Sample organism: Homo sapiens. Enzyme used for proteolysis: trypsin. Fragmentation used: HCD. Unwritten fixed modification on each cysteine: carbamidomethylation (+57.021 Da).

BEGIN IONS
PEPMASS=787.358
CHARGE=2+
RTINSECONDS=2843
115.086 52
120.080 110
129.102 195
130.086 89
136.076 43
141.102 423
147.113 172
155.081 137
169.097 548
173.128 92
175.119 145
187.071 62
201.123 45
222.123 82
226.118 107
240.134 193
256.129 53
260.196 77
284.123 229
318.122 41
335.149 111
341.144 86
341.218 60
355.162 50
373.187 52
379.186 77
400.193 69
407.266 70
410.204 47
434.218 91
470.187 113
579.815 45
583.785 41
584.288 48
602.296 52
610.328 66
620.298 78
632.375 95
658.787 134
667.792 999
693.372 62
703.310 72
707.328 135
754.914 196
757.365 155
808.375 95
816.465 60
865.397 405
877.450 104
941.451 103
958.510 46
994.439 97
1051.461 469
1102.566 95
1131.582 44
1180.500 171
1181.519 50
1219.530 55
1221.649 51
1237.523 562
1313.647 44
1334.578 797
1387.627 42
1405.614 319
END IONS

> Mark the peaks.
- 175.119: y1 +R
- 335.149: y2 +C
- 434.218: y3 +V
- 620.298: y4 +W
- 707.328: y5 +S
- 808.375: y6 +T
- 865.397: y7 +G
- 994.439: y8 +E
- 1051.461: y9 +G
- 1180.500: y10 +E
- 1237.523: y11 +G
- 1334.578: y12 +P
- 667.792: y12++
- 1405.614: y13 +A
- 703.310: y13++
- 169.097: b2 +AP
- 240.134: b3 +A
- 318.122: y2-NH3
- 658.787: y12-H2O++
- 222.123: b3-H2O
- 141.102: a2
- 155.081: int. PG
- 187.071: int. GE
- 226.118: int. APG
- 284.123: int. PGE
- 341.144: int. PGEG
- 355.162: int. APGE
- 373.187: int. SWV
- 470.187: int. PGEGE

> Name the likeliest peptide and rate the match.
  APAPGEGEGTSWVCR | 0.99

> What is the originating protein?
PHD finger protein 1 (PHF1, O43189), residues 123 to 137.